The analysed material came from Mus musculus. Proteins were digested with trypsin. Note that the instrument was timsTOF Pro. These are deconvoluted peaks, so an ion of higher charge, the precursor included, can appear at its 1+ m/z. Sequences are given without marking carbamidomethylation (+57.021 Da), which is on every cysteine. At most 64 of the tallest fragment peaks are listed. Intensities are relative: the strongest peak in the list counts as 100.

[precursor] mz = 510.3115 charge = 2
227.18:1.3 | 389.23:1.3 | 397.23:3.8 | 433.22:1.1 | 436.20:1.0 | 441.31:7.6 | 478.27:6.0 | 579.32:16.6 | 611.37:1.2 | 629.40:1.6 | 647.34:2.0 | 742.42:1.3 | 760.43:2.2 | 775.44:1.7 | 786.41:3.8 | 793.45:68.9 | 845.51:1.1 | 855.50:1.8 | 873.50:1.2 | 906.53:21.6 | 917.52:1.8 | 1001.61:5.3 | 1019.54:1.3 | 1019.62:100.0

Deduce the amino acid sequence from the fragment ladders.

The precursor ion (m/z 510.3115, charge 2+) has a neutral mass of 1018.608 Da.

y series, read from the C-terminus, beginning at water plus a proton (19.018):
y ion 478.27: +459.25 = unidentified residues
y ion 579.32: +101.05 = T
y ion 793.45: +214.13 = perhaps L/I + T (order unknown)
y ion 906.53: +113.08 = L/I
Going from the last y ion to the whole peptide (MH+): 113.09 = L/I

The b ions, taken from the N-terminus, build up from a proton (1.007):
b2 227.18: +226.17 = perhaps L/I + L/I
b ion 441.31: +214.13 = perhaps L/I + T (order unknown)
b ion 629.40: +188.09 = perhaps S + T (order unknown)
b ion 760.43: +131.03 = M
b ion 873.50: +113.07 = L/I
Beyond the last b ion, up to the whole peptide (MH+, less water): 128.11 = K

Across the two ladders, b 629.40 to the complement of y 478.27: 87.05 = S

From these steps alone: LL(214.13 Da)TSMLK. Read L as L or I.

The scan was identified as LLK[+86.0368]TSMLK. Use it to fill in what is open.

Gap 214.13 -> K[+86.0368] (214.132)
Whole peptide: calculated 1018.610 Da, measured 1018.608.

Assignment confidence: fairly high
Peak identities:
| m/z | ion |
|---|---|
| 227.18 | b2 |
| 397.23 | y6^2+ |
| 441.31 | b3 |
| 478.27 | y4 |
| 579.32 | y5 |
| 611.37 | b5-H2O |
| 629.40 | b5 |
| 742.42 | b6-H2O |
| 760.43 | b6 |
| 775.44 | y6-H2O |
| 793.45 | y6 |
| 845.51 | a7 |
| 855.50 | b7-H2O |
| 873.50 | b7 |
| 906.53 | y7 |
| 1019.62 | precursor |